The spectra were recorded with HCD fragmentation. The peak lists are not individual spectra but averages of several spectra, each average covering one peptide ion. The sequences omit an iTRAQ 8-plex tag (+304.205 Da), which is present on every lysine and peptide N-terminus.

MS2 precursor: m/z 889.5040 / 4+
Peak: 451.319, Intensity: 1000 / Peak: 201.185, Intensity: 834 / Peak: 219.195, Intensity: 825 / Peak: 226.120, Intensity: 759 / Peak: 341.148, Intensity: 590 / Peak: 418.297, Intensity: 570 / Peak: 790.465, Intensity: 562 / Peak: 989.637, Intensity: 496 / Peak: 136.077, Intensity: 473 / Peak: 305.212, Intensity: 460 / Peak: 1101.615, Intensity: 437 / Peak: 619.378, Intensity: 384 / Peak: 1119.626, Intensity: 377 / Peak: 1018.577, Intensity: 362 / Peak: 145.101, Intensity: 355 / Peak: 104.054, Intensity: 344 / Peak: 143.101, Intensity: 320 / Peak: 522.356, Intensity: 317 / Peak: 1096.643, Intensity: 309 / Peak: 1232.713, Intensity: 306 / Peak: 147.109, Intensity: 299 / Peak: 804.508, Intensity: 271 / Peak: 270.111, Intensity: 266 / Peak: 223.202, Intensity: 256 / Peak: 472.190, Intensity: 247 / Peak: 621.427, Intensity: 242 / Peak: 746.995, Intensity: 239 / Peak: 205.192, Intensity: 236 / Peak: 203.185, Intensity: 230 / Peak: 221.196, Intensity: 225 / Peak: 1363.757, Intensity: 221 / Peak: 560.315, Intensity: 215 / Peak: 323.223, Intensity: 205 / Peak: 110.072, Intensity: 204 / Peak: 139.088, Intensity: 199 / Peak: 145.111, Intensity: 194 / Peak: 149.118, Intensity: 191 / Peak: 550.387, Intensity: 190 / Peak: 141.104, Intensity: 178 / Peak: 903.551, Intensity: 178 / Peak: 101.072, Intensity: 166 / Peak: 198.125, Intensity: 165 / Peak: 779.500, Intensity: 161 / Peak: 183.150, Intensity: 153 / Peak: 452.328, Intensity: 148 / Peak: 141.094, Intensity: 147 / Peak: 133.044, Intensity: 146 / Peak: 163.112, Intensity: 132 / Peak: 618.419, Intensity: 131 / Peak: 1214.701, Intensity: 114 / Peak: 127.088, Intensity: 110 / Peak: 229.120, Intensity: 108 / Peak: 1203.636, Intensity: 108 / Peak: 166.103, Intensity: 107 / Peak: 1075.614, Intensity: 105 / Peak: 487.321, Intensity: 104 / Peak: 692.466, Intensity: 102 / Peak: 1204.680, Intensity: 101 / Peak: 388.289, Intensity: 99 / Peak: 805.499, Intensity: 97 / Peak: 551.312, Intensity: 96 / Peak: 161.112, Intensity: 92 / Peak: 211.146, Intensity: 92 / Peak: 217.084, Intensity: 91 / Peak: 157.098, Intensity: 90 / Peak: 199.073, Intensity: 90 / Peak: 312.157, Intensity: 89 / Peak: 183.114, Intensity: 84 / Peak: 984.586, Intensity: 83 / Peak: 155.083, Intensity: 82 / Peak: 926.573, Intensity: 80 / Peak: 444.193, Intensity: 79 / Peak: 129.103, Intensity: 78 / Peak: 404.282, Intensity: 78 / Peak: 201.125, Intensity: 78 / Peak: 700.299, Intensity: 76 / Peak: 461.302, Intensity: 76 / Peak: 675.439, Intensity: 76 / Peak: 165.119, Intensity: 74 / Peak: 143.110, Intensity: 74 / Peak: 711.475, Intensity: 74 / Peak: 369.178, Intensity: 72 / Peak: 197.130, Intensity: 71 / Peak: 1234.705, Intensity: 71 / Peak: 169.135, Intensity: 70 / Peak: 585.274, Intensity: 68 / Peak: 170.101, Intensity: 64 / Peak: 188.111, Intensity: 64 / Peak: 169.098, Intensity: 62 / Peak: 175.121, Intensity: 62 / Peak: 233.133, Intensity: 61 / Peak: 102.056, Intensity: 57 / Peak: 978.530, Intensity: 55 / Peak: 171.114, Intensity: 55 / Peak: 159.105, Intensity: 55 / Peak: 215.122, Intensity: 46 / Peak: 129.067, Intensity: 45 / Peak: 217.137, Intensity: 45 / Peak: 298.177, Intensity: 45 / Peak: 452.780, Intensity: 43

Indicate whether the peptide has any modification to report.
Yes, list deamidation on N16.

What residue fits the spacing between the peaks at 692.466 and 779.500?
A gap of 87.034 fits serine (S), residue mass 87.032.

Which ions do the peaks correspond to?
101.072 Q immonium; 104.054 M immonium; 298.177 int PIS; 305.212 whole tag; 341.148 int PQD; 418.297 b1; 451.319 y1; 452.328 y1 13C; 472.190 int MPQD; 487.321 b2-18; 550.387 y2; 585.274 int PQDMI; 618.419 b3; 619.378 int N(+0.98)AK; 621.427 y3; 675.439 b4; 692.466 y4; 700.299 int PQDMIN(+0.98); 711.475 y8^2; 746.995 y9^2; 779.500 y5; 790.465 b5; 804.508 y10^2; 903.551 b6; 926.573 y12^2; 989.637 y7; 1018.577 b7; 1096.643 y15^2; 1101.615 b8-18; 1119.626 b8; 1214.701 b9-18; 1232.713 b9; 1363.757 b10

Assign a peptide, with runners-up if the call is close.
LSLGDLDTLMPQDMIN(+0.98)AKPISAAVK
Estimated confidence: 99%

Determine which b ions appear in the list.
b1, b3, b4, b5, b6, b7, b8, b9 and b10.